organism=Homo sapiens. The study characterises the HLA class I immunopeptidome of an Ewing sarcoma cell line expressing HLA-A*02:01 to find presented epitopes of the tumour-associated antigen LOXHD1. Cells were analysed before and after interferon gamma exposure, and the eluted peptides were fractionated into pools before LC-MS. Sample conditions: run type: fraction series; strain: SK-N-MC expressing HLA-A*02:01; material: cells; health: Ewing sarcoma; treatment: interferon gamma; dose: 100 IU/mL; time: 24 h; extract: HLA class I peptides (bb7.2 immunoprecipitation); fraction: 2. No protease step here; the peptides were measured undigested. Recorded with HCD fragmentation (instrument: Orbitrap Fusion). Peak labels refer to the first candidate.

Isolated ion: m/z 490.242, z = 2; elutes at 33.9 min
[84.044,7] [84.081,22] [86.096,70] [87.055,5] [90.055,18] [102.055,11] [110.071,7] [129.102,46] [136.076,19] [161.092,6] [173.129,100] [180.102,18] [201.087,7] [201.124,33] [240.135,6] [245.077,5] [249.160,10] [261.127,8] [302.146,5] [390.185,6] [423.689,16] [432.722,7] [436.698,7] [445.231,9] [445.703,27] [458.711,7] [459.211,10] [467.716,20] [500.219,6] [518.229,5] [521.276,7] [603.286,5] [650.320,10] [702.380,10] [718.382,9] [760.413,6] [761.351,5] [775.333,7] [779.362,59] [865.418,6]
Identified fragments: 84.044 (Imm-E-H2O); 84.081 (Imm-K-NH3); 86.096 (Imm-L/I); 90.055 (y1); 102.055 (Imm-E); 161.092 (y2); 173.129 (a2); 201.124 (b2); 390.185 (y7++); 459.211 (b4); 518.229 (internal EEKM); 521.276 (y5); 650.320 (y6); 761.351 (y7-H2O); 779.362 (y7)
Assignment: SIEEKMTAA (confidence 0.99)
Molecular formula: C40H70N10O16S
Explained intensity: 57%
Protein: E3 ubiquitin-protein ligase RNF216 (RNF216, Q9NWF9)
Protein positions: 662-670
Protein's organism: Homo sapiens
Observed mass: 978.469 Da